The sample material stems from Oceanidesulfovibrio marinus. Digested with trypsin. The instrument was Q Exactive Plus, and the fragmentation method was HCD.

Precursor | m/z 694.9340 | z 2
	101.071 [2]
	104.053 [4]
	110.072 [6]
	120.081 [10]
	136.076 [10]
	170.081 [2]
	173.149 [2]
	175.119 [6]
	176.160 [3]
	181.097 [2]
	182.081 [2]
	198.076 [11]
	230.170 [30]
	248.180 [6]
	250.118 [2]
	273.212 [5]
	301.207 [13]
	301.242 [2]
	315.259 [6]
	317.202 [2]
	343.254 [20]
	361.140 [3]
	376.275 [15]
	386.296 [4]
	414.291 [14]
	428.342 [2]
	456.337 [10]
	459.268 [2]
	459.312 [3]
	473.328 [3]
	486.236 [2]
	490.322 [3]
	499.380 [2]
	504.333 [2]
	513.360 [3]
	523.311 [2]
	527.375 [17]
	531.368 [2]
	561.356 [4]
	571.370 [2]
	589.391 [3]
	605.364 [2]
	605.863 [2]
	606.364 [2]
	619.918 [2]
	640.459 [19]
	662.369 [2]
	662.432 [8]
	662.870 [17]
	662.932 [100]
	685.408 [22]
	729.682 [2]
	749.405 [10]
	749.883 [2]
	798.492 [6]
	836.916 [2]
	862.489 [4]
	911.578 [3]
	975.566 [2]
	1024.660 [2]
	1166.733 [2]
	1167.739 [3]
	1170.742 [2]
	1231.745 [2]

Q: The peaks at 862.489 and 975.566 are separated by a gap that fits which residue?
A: The two peaks differ by 113.077; this matches leucine or isoleucine (L/I), residue mass 113.084.

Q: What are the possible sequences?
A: (+229.16)-AIILPEM(+15.99)K(+229.16) (confident, 99%)

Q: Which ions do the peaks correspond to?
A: 104.053 [immonium M]; 230.170 [intact tag]; 273.212 [a1]; 301.207 [b1]; 376.275 [y1]; 386.296 [a2]; 414.291 [b2]; 459.312 [y2-CH4SO]; 499.380 [a3]; 523.311 [y2]; 527.375 [b3]; 640.459 [b4]; 662.932 [prec-CH4SO^2+]; 685.408 [y4-CH4SO]; 749.405 [y4]; 798.492 [y5-CH4SO]; 862.489 [y5]; 911.578 [y6-CH4SO]; 975.566 [y6]; 1024.660 [y7-CH4SO]

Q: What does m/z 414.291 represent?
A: m/z: 414.291 | Ion: b2 | Description: the first 2 residues (AI), charge 1+

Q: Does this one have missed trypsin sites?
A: Count: 0.

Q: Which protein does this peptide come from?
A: Helix-turn-helix domain-containing protein (E8L03_10230, A0ABX6NGM3), residues 61 to 68 (shared; other genes: 1).

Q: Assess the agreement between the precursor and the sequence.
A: With a calculated m/z of 694.9330, the error comes to +1.4 ppm.